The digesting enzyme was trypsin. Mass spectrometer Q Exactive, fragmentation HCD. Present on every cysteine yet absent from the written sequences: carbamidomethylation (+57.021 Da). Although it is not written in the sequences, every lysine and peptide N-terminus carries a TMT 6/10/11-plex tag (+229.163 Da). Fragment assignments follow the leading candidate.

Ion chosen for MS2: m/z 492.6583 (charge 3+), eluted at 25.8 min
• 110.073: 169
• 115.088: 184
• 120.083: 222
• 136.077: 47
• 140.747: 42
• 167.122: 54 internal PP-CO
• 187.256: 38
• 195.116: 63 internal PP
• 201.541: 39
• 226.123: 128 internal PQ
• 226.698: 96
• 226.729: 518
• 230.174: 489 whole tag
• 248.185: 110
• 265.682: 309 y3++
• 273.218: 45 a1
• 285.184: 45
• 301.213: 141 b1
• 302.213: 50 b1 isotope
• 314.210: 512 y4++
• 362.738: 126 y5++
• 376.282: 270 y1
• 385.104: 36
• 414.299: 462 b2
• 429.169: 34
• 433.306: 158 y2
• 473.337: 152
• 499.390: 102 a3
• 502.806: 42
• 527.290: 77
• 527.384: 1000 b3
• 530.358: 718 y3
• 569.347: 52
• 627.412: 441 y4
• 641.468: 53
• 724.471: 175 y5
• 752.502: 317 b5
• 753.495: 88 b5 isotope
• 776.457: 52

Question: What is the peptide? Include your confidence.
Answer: ALIPQPPPGK, probability 0.99